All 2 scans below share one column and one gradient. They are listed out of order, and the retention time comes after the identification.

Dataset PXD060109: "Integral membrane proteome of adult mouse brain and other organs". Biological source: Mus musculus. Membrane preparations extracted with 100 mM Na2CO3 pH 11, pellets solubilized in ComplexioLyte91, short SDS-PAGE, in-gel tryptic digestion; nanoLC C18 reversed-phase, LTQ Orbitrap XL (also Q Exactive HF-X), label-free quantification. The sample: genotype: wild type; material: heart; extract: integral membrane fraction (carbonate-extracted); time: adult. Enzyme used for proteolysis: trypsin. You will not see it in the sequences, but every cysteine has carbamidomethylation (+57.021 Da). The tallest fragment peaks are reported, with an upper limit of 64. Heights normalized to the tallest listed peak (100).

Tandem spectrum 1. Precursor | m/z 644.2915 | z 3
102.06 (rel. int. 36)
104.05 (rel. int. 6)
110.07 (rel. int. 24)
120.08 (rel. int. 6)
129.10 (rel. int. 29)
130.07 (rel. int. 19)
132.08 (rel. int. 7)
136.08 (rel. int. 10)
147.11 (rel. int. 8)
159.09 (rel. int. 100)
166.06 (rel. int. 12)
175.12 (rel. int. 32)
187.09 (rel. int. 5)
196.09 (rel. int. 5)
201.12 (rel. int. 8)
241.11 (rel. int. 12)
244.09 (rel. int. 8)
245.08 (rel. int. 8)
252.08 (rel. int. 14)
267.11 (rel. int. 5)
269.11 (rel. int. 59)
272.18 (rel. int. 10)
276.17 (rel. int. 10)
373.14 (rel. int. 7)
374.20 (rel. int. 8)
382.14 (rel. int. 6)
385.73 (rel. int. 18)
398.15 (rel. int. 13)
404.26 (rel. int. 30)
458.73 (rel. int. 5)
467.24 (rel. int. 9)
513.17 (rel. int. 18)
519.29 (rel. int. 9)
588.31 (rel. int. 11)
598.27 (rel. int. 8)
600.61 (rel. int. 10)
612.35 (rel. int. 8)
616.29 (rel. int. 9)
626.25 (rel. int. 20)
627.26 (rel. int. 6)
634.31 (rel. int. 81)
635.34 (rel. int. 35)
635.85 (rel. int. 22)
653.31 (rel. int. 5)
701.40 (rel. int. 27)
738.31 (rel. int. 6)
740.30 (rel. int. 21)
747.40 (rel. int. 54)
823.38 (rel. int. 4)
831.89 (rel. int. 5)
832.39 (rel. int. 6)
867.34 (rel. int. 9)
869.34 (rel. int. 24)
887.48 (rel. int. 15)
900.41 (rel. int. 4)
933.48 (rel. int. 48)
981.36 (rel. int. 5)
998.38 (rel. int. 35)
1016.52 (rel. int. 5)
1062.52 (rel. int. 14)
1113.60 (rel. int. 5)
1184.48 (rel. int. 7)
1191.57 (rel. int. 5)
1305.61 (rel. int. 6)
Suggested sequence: MHEDINEEWIS[Formyl]DKTR
Assignment confidence: probable
Assignments: y1 175.12; y2 276.17; y3 404.26; y4 519.29; y5 634.31; y6 747.40; y6++ 374.20; y7 933.48; y7++ 467.24; y8 1062.52; y9 1191.57; y10 1305.61; y10++ 653.31; y13++ 831.89; y14++ 900.41; y14+++ 600.61; b2 269.11; b3 398.15; b4 513.17; b5 626.25; b6 740.30; b7 869.34; b8 998.38; y7-NH3++ 458.73; y13-NH3++ 823.38; b8-NH3 981.36; a2 241.11; a5 598.27; int(NE) 244.09; int(ED) 245.08; int(HE) 267.11; int(NEE) 373.14; int(HED) 382.14; imm E 102.06; imm M 104.05; imm H 110.07; imm W 159.09; y13++ isotope 832.39
Recorded at 75.3 min

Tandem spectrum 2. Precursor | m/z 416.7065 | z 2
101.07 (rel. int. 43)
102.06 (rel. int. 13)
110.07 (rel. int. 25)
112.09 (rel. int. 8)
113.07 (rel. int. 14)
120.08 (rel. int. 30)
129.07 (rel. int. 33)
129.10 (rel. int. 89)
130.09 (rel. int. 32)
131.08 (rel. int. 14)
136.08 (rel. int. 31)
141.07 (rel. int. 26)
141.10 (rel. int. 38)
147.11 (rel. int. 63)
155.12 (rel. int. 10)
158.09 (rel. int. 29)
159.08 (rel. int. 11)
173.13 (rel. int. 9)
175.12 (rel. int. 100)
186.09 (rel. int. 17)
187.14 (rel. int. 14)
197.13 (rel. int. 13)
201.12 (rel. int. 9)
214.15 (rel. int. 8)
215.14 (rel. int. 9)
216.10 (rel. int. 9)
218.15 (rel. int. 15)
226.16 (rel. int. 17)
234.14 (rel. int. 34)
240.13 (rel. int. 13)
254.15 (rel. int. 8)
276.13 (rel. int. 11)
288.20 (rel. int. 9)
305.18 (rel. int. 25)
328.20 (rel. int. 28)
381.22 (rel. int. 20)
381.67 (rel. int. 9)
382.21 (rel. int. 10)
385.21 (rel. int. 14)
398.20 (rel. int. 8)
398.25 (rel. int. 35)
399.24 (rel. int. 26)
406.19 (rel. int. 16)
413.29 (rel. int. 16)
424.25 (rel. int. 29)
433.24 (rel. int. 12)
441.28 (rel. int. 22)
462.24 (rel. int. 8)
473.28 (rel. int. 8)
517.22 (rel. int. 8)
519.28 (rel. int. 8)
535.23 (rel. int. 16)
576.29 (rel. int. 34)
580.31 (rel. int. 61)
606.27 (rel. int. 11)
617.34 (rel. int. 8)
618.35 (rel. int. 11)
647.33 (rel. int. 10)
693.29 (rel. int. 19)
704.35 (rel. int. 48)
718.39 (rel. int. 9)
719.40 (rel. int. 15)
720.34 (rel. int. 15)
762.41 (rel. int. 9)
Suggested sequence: GAGANTWR
Assignment confidence: secure
Assignments: y1 175.12; y3 462.24; y4 576.29; y5 647.33; y6 704.35; b2 129.07; b3 186.09; a2 101.07; a3 158.09; imm R-NH3 112.09
Recorded at 31.6 min